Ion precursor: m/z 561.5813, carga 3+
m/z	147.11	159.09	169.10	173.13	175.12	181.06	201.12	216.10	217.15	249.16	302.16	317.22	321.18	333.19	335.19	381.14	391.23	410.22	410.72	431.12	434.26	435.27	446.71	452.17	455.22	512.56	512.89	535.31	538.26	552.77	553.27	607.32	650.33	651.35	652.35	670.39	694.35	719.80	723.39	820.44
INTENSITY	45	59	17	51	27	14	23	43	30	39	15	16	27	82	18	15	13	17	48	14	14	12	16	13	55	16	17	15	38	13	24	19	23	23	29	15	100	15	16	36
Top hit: FPTDYDEGQDDRPK
Probability: 35%
Precursor neutral mass: 1681.722 Da
Identified fragments:
m/z 147.11: y1
m/z 512.56: y13+++
m/z 512.89: y13+++ M+1
m/z 719.80: y12++

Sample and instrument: Source organism: Bos taurus. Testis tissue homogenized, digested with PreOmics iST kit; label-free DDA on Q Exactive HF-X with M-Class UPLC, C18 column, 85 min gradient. Experimental condition: material: testes parenchyma. The proteins were cleaved with trypsin. Fragmented using HCD.